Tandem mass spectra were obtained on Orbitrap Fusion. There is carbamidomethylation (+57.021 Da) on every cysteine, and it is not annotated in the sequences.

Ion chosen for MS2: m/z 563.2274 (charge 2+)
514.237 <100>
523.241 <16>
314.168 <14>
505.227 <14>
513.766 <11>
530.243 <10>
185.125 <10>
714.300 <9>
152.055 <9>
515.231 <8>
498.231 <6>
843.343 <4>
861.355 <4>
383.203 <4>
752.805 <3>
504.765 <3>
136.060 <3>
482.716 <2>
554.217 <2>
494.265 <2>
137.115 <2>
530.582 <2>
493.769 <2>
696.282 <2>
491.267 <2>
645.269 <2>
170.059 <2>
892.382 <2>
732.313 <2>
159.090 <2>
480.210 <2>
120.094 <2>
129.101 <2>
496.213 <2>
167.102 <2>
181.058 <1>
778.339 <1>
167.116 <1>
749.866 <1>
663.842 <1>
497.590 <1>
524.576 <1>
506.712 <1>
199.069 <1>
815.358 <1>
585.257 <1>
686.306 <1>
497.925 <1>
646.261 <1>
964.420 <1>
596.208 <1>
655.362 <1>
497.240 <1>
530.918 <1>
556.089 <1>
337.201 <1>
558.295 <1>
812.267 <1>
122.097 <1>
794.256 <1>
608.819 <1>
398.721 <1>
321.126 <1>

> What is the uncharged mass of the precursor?
It comes to 1124.440 Da, via (m/z − 1.00728) × 2.

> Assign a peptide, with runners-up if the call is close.
R[Label:13C(6)15N(4)]FS[Phospho]DSEER[Label:13C(6)15N(4)], 0.99

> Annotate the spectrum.
m/z 167.116: y(1)-H2O
m/z 185.125: y(1)
m/z 314.168: y(2)
m/z 383.203: b(3)-H3PO4
m/z 498.231: b(4)-H3PO4
m/z 514.237: precursor-H3PO4²⁺
m/z 530.243: y(4)
m/z 554.217: precursor-H2O²⁺
m/z 585.257: b(5)-H3PO4
m/z 596.208: b(4)
m/z 645.269: y(5)
m/z 646.261: y(5) M+1
m/z 714.300: b(6)-H3PO4
m/z 843.343: b(7)-H3PO4
m/z 861.355: y(7)-H3PO4